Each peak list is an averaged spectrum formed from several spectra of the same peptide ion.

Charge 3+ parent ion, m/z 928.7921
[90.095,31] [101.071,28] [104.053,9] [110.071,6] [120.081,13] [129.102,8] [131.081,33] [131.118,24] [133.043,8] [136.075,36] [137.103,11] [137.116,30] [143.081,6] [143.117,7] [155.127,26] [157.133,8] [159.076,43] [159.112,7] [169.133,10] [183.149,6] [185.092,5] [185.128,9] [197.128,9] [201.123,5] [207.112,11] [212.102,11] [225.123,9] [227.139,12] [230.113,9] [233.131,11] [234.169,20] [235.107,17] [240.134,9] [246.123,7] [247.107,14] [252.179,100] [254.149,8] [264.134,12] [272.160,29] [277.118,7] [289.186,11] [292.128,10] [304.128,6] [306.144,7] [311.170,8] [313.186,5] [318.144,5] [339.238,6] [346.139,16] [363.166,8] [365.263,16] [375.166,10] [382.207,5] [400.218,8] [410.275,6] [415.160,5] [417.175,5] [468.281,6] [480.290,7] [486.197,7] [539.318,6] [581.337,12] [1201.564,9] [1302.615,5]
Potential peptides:
1) SALQYAASVAGLM[Carbamidomethyl]ITTECM[Carbamidomethyl]VTD[Carbamidomethyl]LPK, 25%
2) SALQYAASVAGLM[Carbamidomethyl]ITTE[Carbamidomethyl]CM[Carbamidomethyl]VTDLPK, 25%
These differ only in where the modification sits.
Marked peaks under the best match: b2 +SA = 159.08; b3 +L = 272.16; b4 +Q = 400.22; y1-H2O = 129.10; y2-NH3 = 227.14; y3-H2O = 339.24; b3-H2O = 254.15; b4-H2O = 382.21; b13-H2O = 1302.62; a2 = 131.08; int(AAS-H2O) = 212.10; int(AAS) = 230.11; int(YAA) = 306.14; int(ALQ) = 313.19; int(QYA) = 363.17; Imm-Q = 101.07; Imm-M = 104.05; Imm-Y = 136.08

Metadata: In terms of species, the sample is from Escherichia coli. Fragmentation = HCD.